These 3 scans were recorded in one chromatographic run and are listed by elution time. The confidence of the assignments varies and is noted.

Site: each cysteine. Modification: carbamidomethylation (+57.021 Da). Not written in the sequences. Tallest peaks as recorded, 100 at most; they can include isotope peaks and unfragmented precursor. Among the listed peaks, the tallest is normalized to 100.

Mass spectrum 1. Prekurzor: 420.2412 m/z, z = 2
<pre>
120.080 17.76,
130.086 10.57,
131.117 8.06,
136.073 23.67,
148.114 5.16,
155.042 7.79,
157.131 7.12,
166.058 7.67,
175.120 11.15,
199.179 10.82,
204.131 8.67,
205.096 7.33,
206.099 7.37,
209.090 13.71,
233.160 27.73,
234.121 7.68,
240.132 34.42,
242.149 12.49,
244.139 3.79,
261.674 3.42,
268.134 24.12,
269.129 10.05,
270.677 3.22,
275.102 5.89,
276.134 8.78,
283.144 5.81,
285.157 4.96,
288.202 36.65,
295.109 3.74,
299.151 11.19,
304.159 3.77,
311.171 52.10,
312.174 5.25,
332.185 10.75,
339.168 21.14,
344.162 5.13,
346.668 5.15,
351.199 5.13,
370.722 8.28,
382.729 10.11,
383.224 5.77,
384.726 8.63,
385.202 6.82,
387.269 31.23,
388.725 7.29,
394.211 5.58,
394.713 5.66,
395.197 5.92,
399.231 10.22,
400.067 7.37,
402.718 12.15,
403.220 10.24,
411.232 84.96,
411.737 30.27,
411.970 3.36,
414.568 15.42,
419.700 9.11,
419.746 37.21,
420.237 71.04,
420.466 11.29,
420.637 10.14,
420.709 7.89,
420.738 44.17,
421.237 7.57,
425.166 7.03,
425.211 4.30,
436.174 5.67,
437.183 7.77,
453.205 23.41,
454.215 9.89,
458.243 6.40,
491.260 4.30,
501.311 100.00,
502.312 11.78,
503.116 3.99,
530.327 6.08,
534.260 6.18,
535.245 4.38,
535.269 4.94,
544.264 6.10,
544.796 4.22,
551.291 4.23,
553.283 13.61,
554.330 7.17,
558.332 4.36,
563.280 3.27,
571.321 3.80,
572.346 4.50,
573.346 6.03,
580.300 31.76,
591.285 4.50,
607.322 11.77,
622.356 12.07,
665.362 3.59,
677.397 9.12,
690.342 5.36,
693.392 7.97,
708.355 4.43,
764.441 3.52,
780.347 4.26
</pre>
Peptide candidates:
  GN(-17.03)LANVIR (confidence 50%)
Marked peaks:
b(2) 155.04
y(1) 175.12
a(3) 240.13
b(3) 268.13
internal ANV 285.16
y(2) 288.20
a(4) 311.17
a(4) isotope 312.17
b(4) 339.17
y(3) 387.27
precursor-H2O 2+ 411.23
precursor-H2O 2+ isotope 411.74
precursor 2+ 420.24
a(5) 425.21
b(5)-NH3 436.17
b(5) 453.21
y(4) 501.31
y(4) isotope 502.31
b(6)-H2O 534.26
b(6)-NH3 535.25
y(5) 572.35
b(7) 665.36

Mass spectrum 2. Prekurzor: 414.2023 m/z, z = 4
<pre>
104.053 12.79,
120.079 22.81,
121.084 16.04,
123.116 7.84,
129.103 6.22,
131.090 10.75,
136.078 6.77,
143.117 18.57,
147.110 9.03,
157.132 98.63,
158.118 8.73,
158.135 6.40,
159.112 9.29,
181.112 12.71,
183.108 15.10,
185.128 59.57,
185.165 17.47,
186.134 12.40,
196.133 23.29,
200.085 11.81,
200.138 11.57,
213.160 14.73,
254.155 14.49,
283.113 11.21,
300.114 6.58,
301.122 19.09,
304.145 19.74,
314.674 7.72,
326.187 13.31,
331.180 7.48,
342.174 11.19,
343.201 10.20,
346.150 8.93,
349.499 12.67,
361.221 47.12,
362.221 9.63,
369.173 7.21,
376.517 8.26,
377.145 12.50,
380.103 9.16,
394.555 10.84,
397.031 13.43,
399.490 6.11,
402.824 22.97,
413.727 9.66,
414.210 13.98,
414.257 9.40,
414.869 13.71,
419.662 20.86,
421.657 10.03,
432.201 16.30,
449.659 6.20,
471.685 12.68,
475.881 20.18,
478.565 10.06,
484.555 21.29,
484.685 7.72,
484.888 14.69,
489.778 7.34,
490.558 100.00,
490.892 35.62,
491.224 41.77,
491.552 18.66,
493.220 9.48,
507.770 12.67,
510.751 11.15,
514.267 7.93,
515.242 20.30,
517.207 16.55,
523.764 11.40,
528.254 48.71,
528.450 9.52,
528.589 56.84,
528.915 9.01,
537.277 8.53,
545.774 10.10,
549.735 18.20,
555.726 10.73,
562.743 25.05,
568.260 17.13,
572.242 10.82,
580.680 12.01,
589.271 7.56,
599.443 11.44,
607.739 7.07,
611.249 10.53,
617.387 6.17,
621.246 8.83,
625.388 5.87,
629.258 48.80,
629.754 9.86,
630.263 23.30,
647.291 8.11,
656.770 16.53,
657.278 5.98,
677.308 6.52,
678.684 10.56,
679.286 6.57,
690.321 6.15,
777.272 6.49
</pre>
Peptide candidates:
  AILVDLEPGTMDSVR with a potassium ion in place of a proton (+37.956 Da); the site is not settled (confidence 25%)
Marked peaks:
M immonium 104.05
a(2) 157.13
a(2) isotope 158.14
y(3) 2+ 181.11
b(2) 185.13
y(5) 2+ 304.15
y(6)-NH3 2+ 346.15
y(3) 361.22
y(3) isotope 362.22
y(10)-H2O 2+ 562.74
y(5)-H2O 589.27
b(6) 625.39
y(11) 2+ 629.26
y(11) 2+ isotope 629.75
y(6)-H2O 690.32

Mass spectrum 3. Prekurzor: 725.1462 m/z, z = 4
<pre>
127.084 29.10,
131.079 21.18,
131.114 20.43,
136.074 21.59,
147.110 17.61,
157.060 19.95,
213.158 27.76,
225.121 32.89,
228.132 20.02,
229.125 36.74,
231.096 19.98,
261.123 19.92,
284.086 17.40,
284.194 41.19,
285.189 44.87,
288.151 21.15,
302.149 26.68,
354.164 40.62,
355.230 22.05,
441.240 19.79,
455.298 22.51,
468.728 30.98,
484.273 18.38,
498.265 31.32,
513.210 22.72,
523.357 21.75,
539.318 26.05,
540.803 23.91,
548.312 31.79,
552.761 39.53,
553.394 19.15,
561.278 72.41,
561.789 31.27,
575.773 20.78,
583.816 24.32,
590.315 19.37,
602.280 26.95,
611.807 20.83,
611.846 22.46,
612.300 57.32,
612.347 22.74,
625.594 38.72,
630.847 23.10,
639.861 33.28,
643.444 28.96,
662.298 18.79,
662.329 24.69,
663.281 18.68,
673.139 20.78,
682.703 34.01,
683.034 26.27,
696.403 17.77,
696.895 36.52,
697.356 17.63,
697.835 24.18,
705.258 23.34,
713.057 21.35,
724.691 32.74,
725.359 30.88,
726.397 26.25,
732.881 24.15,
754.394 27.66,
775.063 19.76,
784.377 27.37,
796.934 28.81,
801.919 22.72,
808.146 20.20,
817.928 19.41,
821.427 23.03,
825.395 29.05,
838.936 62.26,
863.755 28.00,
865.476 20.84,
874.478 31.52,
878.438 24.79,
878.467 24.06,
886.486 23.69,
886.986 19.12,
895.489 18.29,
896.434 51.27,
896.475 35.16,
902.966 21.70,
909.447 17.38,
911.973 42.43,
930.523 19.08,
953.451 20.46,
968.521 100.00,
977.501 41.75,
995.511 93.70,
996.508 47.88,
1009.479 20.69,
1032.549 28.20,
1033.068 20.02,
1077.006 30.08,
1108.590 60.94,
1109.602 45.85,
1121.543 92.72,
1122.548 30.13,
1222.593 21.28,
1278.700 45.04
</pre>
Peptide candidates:
  SALSGHLETVILGLLK(+43.01)TPAQYDASELK (confidence 90%)
Intensity explained: 39% | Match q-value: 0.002 | Residues the ladder does not order: S1-T9, P18-A19, D22-L26
Marked peaks:
a(2) 131.08
Y immonium 136.07
y(1) 147.11
internal ILG 284.19
internal GLLK(+43.01) 455.30
y(8)-NH3 2+ 468.73
b(10) 2+ 498.27
y(10)-NH3 2+ 552.76
y(10) 2+ 561.28
y(11) 2+ 611.81
b(13)-H2O 2+ 630.85
b(13) 2+ 639.86
y(6) 662.33
b(14) 2+ 696.40
y(12) 2+ 697.36
y(14)-NH3 2+ 801.92
y(7) 825.40
y(15) 2+ 838.94
b(9)-H2O 878.44
y(16)-H2O 2+ 886.49
y(16)-H2O 2+ isotope 886.99
y(16) 2+ 895.49
b(9) 896.43
y(8) 953.45
b(10)-H2O 977.50
b(10) 995.51
b(10) isotope 996.51
b(11) 1108.59
b(11) isotope 1109.60
y(10) 1121.54
y(10) isotope 1122.55
y(11) 1222.59
b(13) 1278.70

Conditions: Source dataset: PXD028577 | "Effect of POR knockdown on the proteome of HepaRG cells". Biological source: Homo sapiens. Proteomic effects of CRISPR/Cas9-mediated POR knockdown in the human hepatic cell line HepaRG were studied. Two independent POR knockdown lines were compared with a vector control line using label-free LC-MS/MS, with three biological replicates each. Sample details: strain: HepaRG; material: differentiated HepaRG cells. Proteins were proteolysed with trypsin. Mass spectrometer: 6550 iFunnel Q-TOF LC/MS.